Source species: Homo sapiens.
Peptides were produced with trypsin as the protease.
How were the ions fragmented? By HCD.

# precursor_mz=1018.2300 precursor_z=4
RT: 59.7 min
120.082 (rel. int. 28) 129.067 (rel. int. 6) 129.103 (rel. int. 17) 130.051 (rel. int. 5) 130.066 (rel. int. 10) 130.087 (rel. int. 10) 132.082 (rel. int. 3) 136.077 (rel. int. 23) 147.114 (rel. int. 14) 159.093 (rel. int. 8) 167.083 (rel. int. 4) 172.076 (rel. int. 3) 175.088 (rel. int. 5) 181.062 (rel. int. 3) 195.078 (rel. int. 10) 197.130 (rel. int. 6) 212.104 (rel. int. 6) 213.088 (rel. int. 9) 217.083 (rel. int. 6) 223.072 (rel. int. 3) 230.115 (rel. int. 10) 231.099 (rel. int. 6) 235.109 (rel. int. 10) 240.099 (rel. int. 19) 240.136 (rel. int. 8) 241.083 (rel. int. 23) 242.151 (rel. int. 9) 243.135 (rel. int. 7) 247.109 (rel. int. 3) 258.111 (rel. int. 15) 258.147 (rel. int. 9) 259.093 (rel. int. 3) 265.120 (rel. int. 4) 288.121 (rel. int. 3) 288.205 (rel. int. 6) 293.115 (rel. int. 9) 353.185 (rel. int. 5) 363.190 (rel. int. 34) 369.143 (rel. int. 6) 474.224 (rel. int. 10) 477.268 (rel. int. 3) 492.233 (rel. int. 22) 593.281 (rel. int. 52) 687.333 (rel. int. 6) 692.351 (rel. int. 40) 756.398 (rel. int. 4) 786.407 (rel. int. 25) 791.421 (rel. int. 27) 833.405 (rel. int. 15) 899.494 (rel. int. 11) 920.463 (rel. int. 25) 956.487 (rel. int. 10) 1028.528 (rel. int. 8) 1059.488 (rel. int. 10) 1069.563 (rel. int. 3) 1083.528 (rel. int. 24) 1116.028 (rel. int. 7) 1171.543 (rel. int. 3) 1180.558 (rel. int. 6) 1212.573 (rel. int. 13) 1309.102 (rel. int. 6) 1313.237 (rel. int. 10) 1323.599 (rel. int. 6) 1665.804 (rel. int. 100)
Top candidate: KQEETAVLEEDSADWEKELQ[Deamidated]QELQEYEVVTESEK (more likely than not, 80%); alternatively KQEETAVLEEDSADWEKELQQ[Deamidated]ELQEYEVVTESEK (less likely, 20%)
Neutral mass: 4068.891 Da
Fragment assignments for the first candidate:
  593.281 y(5)
  692.351 y(6)
  363.190 y(3)
  120.082 b(2)-H2O 2+
  791.421 y(7)
  920.463 y(8)
  786.407 b(7)
  1083.528 y(9)
  241.083 EE-H2O internal
  136.077 imm(Y)
  492.233 y(4)
  240.099 QE-H2O internal
  129.103 y(1)-H2O
  258.111 QE internal
  147.114 y(1)
  1212.573 y(10)
  899.494 b(8)
  1059.488 b(18) 2+
  474.224 y(4)-H2O
  130.087 y(1)-NH3
  230.115 QE-CO internal
  258.147 y(2)-H2O
  213.088 ET-H2O internal
  242.151 LQ internal
  293.115 EY internal
  159.093 imm(W)
  1028.528 b(9)
  240.136 b(2)-NH3
  1116.028 b(19) 2+
  243.135 LE internal
  217.083 ES internal
  231.099 ET internal
  1323.599 y(11)-NH3
  687.333 b(6)
  1180.558 b(20) 2+
  1309.102 b(22) 2+
  265.120 EY-CO internal
  259.093 EE internal
  1171.543 b(20)-H2O 2+